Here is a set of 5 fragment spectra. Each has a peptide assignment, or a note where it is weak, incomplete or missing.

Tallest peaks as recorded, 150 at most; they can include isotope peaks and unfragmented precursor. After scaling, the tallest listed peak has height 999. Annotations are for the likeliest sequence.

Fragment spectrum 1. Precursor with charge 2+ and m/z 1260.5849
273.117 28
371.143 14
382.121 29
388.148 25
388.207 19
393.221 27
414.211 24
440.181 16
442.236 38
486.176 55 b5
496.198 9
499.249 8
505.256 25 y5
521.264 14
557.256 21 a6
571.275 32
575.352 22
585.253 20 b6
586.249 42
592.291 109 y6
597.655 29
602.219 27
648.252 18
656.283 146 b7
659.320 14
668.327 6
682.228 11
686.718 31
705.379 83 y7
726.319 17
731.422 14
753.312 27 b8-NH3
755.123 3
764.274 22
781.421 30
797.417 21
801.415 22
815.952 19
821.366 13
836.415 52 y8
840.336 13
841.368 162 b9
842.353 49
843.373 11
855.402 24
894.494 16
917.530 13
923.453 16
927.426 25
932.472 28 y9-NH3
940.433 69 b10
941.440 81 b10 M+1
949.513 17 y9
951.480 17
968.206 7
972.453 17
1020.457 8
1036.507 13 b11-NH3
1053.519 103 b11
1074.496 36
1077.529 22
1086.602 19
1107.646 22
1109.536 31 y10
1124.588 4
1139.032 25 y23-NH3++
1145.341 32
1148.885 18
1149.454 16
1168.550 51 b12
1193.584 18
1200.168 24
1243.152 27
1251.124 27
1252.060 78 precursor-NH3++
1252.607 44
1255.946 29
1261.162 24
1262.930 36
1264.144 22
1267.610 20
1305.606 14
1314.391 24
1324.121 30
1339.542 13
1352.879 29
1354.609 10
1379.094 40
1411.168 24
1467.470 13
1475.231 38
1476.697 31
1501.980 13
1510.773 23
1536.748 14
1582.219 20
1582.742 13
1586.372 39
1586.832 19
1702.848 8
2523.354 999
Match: (+26.02)-AEGSDVANAVLDGADC(+57.02)IMLSGETAK
P(correct): 85%
Mods: an acetaldehyde adduct on the N-terminus and carbamidomethylation on C16
Precursor error: +1.3 ppm
Source protein: Pyruvate kinase PKM (Pkm, P52480)
Neutral mass: 2519.155 Da

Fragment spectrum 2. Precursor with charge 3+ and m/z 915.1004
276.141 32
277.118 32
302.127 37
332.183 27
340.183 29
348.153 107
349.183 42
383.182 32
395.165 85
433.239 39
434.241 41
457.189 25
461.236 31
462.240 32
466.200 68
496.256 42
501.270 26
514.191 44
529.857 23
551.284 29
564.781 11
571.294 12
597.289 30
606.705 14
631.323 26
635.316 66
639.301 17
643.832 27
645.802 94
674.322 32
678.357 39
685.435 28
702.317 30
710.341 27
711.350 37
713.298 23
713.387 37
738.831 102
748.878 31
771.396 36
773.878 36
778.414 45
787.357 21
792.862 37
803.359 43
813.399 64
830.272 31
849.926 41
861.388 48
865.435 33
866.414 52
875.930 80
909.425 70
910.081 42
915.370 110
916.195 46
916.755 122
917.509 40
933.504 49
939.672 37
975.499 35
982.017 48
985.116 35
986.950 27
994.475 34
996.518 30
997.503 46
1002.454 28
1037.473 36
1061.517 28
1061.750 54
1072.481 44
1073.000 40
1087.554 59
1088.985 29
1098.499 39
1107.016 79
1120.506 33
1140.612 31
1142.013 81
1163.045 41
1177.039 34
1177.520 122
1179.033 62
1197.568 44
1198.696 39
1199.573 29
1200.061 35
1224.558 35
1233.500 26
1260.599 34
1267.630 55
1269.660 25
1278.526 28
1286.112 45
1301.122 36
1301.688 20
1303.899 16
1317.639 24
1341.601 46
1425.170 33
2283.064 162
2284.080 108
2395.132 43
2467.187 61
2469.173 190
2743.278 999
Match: no confident match
Neutral mass: 2742.279 Da

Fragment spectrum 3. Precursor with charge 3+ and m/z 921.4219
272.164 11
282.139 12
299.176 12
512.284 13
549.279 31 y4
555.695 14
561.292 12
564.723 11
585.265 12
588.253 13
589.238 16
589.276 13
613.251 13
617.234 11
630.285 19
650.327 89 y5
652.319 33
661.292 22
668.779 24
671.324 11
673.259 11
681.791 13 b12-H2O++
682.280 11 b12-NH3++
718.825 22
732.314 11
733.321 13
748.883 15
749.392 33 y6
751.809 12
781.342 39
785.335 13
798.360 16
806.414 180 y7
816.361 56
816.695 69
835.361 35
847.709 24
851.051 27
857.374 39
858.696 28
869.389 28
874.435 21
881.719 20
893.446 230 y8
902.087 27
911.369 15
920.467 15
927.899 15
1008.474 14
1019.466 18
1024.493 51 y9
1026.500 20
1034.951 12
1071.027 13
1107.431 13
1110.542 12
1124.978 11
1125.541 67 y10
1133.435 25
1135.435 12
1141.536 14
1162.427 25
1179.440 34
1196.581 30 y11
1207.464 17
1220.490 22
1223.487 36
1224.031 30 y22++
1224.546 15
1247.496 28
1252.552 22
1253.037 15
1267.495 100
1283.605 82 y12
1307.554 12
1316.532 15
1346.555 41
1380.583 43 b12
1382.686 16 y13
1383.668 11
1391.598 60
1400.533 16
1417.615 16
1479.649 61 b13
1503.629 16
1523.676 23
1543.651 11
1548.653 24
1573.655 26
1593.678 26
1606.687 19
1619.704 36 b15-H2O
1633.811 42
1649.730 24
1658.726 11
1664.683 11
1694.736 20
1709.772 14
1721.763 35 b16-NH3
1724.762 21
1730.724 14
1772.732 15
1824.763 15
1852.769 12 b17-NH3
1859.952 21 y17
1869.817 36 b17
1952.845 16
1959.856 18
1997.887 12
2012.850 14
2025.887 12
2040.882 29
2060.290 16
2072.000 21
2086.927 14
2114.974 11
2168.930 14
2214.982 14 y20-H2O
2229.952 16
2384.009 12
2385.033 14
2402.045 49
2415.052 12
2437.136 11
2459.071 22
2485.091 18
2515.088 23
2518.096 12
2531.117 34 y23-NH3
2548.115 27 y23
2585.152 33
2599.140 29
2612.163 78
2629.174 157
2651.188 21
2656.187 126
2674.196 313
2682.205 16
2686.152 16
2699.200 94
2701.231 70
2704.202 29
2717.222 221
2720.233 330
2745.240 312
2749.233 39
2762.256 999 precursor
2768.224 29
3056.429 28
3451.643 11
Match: LTTP(+15.99)TYGDLNHLVSATMSGVTTC(+57.02)LR, carrying a calcium ion in place of two protons (+37.947 Da) at an undetermined site
P(correct): 40%
Neutral mass: 2761.244 Da

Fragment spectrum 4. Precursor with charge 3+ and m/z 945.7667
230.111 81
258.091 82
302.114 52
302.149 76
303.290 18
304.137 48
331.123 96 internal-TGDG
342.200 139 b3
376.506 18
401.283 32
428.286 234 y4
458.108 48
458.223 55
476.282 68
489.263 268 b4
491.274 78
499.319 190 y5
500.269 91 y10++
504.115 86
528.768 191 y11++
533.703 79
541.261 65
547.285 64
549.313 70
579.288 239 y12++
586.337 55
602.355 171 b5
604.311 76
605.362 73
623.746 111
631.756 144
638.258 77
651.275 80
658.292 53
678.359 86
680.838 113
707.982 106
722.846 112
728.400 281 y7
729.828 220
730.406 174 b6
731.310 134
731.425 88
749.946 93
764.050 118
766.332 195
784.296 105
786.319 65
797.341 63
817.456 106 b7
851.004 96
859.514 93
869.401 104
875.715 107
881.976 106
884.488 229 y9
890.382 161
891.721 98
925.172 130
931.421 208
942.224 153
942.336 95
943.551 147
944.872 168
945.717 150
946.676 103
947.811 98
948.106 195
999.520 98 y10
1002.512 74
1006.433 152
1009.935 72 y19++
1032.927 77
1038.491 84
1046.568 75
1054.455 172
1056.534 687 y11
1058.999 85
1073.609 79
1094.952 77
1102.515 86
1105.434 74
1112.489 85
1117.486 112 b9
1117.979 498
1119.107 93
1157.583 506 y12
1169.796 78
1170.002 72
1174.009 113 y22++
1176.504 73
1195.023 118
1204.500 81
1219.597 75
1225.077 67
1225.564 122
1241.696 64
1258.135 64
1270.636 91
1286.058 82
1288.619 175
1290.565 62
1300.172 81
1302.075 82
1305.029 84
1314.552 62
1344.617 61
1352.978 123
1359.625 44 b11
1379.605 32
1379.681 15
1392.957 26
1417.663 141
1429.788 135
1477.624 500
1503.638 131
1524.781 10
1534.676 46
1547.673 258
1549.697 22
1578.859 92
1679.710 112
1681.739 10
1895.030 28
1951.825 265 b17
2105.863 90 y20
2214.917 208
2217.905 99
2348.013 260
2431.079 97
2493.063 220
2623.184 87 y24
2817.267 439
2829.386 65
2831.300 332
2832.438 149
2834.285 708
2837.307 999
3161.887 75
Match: IVEFLQSFDEITAM(+15.99)TGDGVNDAPALK + a calcium ion in place of two protons (+37.947 Da) (site open)
P(correct): 90%
Source protein: Sarcoplasmic/endoplasmic reticulum calcium ATPase 2 (Atp2a2, O55143)
Neutral mass: 2834.278 Da

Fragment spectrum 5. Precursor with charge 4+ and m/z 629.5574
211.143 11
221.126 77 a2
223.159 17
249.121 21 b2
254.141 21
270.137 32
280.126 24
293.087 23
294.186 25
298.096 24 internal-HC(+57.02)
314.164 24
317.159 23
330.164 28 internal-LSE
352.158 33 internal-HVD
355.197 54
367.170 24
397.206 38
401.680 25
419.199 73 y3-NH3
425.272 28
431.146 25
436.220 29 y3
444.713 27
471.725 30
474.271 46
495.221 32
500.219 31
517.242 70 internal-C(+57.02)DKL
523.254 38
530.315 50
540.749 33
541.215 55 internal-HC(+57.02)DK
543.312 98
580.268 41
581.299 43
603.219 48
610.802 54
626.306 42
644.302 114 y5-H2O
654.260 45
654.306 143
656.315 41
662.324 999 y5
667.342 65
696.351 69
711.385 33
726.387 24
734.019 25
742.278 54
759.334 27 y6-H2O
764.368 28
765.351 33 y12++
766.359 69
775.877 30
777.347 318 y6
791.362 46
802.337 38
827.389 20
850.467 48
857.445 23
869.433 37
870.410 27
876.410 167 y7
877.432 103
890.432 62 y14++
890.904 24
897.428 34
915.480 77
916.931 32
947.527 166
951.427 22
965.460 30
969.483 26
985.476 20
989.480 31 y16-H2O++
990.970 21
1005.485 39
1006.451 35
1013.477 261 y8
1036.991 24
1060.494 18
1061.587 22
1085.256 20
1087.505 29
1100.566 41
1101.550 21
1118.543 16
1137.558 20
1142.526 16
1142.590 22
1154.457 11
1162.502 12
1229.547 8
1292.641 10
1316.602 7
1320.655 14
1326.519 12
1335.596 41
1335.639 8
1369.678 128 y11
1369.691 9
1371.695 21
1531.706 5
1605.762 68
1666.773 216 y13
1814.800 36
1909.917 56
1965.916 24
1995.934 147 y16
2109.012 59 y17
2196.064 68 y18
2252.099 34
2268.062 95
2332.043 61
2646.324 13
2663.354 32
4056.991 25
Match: TFASLSELHC(+57.02)DKLHVDPENFR
P(correct): 99%
Mods: carbamidomethylation on C10
Formula: C110H167N31O35S
Precursor error: +1.7 ppm
Neutral mass: 2514.200 Da
Specificity: one end was not made by the enzyme

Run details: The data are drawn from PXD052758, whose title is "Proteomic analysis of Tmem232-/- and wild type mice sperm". Species of origin: Mus musculus. For digestion, trypsin was used. Data were collected on timsTOF Pro. Fragment peaks have been charge-reduced to 1+ wherever their charge could be determined.